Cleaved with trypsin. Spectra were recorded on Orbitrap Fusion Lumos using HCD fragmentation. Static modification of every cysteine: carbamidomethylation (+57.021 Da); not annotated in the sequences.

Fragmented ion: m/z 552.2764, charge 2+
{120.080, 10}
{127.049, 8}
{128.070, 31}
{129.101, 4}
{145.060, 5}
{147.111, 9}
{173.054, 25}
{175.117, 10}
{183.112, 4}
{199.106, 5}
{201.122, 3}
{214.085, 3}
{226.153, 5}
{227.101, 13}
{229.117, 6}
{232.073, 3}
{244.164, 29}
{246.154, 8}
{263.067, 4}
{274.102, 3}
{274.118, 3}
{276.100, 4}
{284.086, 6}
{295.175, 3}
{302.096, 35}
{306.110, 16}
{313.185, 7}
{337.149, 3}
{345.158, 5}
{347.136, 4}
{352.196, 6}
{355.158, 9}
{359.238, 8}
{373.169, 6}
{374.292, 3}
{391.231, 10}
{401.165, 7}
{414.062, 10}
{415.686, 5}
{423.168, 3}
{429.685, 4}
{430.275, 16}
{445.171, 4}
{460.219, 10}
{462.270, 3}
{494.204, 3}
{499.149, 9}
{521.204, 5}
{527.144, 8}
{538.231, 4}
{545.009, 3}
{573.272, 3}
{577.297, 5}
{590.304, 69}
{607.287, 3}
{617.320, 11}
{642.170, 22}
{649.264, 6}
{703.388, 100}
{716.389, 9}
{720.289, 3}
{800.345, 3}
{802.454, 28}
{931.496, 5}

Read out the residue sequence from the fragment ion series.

Precursor m/z 552.2764, charge 2+, neutral mass 1102.538 Da.

y-ion series, C-terminus onward, starting at 19.018 (water plus a proton):
y1 175.117: +156.099 = R
y2 246.154: +71.037 = A
y3 359.238: +113.084 = L/I
y4 430.275: +71.037 = A
y5 590.304: +160.029 = C(+57.02)
y6 703.388: +113.084 = L/I
y7 802.454: +99.066 = V
y8 931.496: +129.042 = E
Difference between MH+ and the last y ion: 172.05 = a gap (could be D + G, in either order)

b ladder (N-terminus first), start = proton (1.007):
b2 173.054: +172.047 = a gap (could be D + G, in either order)
b3 302.096: +129.042 = E
b4 401.165: +99.069 = V

Reading, N- to C-terminus: <172.047>EVLCALAR (unresolved stretches are given as masses). L stands for leucine or isoleucine, which have the same mass.

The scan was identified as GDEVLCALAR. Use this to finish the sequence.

172.047 = GD (calculated 172.048)
Its calculated mass is 1102.544 Da, and the precursor gives 1102.538.

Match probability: 0.99
Explained peaks:
  145.060 a2
  173.054 b2
  175.117 y1
  201.122 EV-CO internal
  229.117 EV internal
  232.073 CA internal
  246.154 y2
  274.102 a3
  274.118 LC internal
  284.086 b3-H2O
  302.096 b3
  345.158 LCA internal
  352.196 y6 2+
  359.238 y3
  373.169 a4
  401.165 b4
  430.275 y4
  573.272 y5-NH3
  590.304 y5
  703.388 y6
  802.454 y7
  931.496 y8